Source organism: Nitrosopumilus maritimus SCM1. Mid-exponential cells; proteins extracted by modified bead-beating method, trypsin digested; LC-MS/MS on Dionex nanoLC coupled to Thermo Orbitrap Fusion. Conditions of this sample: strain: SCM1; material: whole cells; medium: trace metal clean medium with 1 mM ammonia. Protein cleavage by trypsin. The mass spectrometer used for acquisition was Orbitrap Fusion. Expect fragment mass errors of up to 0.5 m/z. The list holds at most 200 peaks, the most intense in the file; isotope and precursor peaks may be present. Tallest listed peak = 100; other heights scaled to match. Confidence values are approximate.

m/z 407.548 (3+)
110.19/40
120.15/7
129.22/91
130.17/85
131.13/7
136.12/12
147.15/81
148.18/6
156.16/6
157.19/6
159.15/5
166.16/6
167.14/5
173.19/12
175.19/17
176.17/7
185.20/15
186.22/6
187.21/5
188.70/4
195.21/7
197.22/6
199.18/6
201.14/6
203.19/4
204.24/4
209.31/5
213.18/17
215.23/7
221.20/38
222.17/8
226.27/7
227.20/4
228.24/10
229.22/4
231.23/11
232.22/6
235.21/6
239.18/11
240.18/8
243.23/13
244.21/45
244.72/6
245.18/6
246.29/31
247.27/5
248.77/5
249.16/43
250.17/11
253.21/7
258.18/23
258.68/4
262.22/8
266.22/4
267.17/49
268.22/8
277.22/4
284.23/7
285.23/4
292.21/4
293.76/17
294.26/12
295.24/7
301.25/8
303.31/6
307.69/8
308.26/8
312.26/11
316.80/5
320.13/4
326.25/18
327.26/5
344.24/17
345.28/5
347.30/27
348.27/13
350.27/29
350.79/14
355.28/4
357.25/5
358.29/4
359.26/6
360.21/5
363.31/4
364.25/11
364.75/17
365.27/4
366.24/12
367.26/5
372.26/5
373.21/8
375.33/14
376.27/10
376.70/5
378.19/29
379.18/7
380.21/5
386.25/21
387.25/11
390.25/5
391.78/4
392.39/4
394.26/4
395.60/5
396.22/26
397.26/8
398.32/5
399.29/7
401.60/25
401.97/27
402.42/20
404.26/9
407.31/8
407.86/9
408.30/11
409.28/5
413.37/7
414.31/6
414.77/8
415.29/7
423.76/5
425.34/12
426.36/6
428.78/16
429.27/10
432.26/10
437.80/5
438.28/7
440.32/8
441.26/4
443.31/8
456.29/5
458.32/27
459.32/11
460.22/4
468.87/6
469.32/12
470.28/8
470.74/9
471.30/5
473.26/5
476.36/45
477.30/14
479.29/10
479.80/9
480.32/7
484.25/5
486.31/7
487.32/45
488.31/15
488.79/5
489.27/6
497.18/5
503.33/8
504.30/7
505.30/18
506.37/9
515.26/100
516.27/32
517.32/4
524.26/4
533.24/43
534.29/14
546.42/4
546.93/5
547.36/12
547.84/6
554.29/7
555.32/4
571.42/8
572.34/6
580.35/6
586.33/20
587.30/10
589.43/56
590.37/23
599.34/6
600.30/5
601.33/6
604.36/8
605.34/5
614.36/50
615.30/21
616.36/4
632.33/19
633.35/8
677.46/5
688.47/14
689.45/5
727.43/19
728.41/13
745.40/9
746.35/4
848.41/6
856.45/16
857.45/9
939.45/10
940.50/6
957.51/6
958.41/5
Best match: EHEHVIETVK, 0.99
Mods: none | Elemental formula: C53H85N15O18 | Explained intensity: 40% | Bonds covered: 8 of 9 | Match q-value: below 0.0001 | Taxon: Nitrosopumilus maritimus | Precursor neutral mass: 1219.622 Da
Fragment ions: Imm-H (110.19), y1-H2O (129.22), y1 (147.15), y2-H2O (228.24), a2 (239.18), y2 (246.29), b2-H2O or b6+++ (249.16), b2 (267.17), y3 (347.30), b3-H2O (378.19), b3-H2O 13C (379.18), b3 (396.22), b3 13C (397.26), y4-H2O (458.32), y4 (476.36), y4 13C (477.30), a4 (505.30), b4-H2O (515.26), b4-H2O 13C (516.27), b4 (533.24), b4 13C (534.29), y5 (589.43), y5 13C (590.37), b5-H2O (614.36), b5-H2O 13C (615.30), b5 (632.33), b5 13C (633.35), y6 (688.47), y6 13C (689.45), b6-H2O (727.43), b6 (745.40), b6 13C (746.35), b7-H2O (856.45), b7-H2O 13C (857.45)